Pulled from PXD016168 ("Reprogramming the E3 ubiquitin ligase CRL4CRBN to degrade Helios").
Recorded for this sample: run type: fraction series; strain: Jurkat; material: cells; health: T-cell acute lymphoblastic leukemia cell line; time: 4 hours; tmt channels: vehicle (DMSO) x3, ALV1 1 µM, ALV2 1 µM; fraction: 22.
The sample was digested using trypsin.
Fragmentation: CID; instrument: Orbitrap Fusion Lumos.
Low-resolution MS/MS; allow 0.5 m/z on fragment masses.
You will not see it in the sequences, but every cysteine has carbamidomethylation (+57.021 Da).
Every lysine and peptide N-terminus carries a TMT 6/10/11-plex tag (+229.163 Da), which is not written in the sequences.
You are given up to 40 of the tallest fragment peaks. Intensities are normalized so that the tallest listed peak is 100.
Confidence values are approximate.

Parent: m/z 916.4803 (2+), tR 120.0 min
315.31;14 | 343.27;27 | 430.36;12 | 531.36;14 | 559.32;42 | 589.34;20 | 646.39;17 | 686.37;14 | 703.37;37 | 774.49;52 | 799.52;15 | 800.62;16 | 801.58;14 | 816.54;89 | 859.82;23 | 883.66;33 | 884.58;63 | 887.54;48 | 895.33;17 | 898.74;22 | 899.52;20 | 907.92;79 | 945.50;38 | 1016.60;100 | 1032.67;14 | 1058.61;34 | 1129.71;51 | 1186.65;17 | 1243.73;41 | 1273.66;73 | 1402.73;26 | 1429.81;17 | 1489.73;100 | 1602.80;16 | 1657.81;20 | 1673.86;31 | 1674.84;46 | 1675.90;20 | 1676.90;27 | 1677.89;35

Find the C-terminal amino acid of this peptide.
Arginine [R].

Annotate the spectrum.
589.34: y4, 703.37: y5, 816.54: y6, 945.50: y7, 1058.61: y8, 1186.65: y9, 1273.66: y10, 1402.73: y11, 1489.73: y12, 343.27: b1, 430.36: b2, 559.32: b3, 646.39: b4, 774.49: b5, 887.54: b6, 1016.60: b7, 1129.71: b8, 1243.73: b9, 1429.81: b10, 1657.81: b12, 686.37: y5-NH3, 799.52: y6-NH3, 315.31: a1, 531.36: a3, 907.92: prec-H2O^2+

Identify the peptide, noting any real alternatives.
LSESQLELNWNNR (0.99)

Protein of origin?
Cytokine receptor common subunit gamma (IL2RG, P31785), residues 165 to 177.

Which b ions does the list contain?
b1, b2, b3, b4, b5, b6, b7, b8, b9, b10 and b12.

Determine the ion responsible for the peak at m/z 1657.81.
Ion: b12. m/z: 1657.81. Corresponds to the first 12 residues (LSESQLELNWNN), charge 1+.